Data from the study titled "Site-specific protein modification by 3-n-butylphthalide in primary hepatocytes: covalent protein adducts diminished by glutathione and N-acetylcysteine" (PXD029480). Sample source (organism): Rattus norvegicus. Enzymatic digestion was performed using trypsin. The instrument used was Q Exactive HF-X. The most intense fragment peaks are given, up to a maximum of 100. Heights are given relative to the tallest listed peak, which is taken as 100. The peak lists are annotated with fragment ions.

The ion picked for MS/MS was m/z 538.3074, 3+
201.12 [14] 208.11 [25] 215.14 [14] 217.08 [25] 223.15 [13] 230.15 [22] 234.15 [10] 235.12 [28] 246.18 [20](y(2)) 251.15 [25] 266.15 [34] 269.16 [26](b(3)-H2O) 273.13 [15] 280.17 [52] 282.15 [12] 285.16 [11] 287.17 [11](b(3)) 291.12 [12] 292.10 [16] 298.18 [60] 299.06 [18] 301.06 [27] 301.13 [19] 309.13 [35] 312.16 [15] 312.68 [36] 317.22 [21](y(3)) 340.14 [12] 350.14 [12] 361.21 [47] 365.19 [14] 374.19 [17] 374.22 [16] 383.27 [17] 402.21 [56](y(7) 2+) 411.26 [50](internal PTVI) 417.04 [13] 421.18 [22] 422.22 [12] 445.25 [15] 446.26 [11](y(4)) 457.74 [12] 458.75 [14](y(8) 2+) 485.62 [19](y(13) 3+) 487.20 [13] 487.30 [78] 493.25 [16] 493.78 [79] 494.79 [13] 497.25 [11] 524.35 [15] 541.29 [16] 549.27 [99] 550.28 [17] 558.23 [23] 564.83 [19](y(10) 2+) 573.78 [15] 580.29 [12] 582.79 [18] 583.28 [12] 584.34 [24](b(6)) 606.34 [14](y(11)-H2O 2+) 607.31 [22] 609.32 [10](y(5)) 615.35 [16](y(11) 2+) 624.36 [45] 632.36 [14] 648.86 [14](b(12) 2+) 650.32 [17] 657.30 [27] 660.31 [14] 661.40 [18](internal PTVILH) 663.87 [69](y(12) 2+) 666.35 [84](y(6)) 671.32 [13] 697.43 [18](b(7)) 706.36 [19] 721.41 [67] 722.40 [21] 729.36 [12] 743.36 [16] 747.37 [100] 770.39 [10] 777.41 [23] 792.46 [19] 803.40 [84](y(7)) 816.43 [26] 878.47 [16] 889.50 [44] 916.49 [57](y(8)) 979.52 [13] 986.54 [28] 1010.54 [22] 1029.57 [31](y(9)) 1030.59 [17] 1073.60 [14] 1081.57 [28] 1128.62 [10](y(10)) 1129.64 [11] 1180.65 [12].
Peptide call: GTKPTVILHGYEAVK
Confidence: 99%
Modifications: none
Calculated monoisotopic mass: 1611.8984 Da
Precursor mass error: +1.2 ppm
Matched intensity: 27%
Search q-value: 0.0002
Peptide ends: one end was not made by the enzyme
Order not shown by the fragments: G1-T2, V14-K15